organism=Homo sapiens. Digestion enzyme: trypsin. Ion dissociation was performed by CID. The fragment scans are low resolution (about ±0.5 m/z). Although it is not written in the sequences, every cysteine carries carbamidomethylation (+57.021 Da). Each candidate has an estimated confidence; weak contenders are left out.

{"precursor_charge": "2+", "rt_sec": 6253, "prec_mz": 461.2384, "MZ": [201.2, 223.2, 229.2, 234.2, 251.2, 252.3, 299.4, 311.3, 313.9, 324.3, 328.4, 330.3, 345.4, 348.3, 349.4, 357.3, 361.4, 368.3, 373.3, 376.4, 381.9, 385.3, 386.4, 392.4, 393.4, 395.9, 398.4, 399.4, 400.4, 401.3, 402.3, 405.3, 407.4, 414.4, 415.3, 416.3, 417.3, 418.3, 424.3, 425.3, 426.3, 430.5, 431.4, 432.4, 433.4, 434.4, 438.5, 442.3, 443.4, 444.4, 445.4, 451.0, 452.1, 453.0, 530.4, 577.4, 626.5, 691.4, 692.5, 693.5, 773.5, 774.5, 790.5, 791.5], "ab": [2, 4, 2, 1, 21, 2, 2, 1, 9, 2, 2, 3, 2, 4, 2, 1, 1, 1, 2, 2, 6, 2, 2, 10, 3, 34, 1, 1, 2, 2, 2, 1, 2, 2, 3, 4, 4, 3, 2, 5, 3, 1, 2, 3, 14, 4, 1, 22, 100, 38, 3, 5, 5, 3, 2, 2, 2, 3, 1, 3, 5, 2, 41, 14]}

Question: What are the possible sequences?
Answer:
  DLYANNVL (highly likely)

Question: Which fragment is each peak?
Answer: 229.2 (b2), 392.4 (b3), 393.4 (b3 M+1), 442.3 (y4-NH3), 577.4 (b5), 691.4 (b6), 692.5 (b6 M+1), 693.5 (y6), 773.5 (b7-NH3), 774.5 (b7-NH3 M+1), 790.5 (b7), 791.5 (b7 M+1)